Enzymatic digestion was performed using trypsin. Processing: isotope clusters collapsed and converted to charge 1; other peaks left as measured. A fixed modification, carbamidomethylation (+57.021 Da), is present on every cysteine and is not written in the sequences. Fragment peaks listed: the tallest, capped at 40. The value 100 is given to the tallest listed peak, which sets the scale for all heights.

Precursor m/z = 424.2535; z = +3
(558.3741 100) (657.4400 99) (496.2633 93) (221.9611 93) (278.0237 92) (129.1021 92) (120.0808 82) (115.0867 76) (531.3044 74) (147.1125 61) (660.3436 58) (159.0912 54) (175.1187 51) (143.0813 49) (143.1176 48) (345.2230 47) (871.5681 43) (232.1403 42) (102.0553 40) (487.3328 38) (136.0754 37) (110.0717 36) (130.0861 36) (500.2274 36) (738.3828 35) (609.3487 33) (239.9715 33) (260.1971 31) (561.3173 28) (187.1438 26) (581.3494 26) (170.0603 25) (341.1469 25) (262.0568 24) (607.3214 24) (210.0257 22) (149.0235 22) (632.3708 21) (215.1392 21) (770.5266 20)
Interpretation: AAEQTIVAALRK
Confidence: high, 99%
Runners-up: none found
PTMs: none
Chemical formula: C55H99N17O17
Calculated monoisotopic mass: 1269.7405 Da
Precursor mass error: -1.4 ppm
Share of listed intensity explained: 35%
Bond coverage: 7 of 11
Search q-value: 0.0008
Measured neutral mass: 1269.739 Da
Ions assigned: 102.0553 = imm. E | 115.0867 = a2 | 129.1021 = y1-H2O | 130.0861 = y1-NH3 | 143.0813 = b2 | 147.1125 = y1 | 487.3328 = y4 | 558.3741 = y5 | 657.4400 = y6 | 770.5266 = y7 | 871.5681 = y8